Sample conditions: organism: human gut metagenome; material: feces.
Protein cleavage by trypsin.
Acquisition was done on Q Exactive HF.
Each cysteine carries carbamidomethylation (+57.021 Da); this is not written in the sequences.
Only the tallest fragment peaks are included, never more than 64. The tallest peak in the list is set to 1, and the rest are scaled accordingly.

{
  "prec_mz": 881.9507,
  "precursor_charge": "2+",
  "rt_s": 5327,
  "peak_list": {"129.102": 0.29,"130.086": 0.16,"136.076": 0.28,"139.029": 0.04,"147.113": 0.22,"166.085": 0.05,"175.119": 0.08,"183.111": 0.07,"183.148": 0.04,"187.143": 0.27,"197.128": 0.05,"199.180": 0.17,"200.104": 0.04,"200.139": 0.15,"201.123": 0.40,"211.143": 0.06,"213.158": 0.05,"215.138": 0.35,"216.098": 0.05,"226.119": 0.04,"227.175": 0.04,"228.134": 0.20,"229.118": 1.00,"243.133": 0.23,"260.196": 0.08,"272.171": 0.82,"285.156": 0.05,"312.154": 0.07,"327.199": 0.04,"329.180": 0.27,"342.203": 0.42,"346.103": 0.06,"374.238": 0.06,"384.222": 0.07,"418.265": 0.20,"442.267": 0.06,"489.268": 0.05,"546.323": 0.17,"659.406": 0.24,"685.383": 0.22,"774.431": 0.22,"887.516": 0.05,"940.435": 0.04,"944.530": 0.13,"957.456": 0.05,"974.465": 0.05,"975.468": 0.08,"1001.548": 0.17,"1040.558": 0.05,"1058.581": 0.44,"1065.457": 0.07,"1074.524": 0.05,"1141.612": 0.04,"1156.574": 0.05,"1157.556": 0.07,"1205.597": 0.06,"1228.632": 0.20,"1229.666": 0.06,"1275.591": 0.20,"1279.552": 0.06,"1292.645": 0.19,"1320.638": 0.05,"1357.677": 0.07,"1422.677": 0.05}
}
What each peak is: 229.118 b2; 1058.581 y11; 342.203 b3; 201.123 a2; 215.138 internal TL; 129.102 y1-H2O; 187.143 internal TL-CO; 659.406 y6; 243.133 internal EI; 774.431 y7; 147.113 y1; 418.265 y4; 1228.632 y13-CH4SO; 228.134 internal GGI; 1292.645 y13; 1001.548 y10; 546.323 y5; 130.086 y1-NH3; 944.530 y9; 260.196 y2; 1357.677 y14-CH4SO; 285.156 internal GGGI; 887.516 y8; 1040.558 y11-H2O; 197.128 internal TL-H2O; 1141.612 y12-CH4SO
Likeliest peptide: VEIESM(+15.99)GGGIDIQGTLK (firm)
Theoretical neutral mass: 1761.8819 Da
Precursor mass error: +2.8 ppm
Precursor neutral mass: 1761.887 Da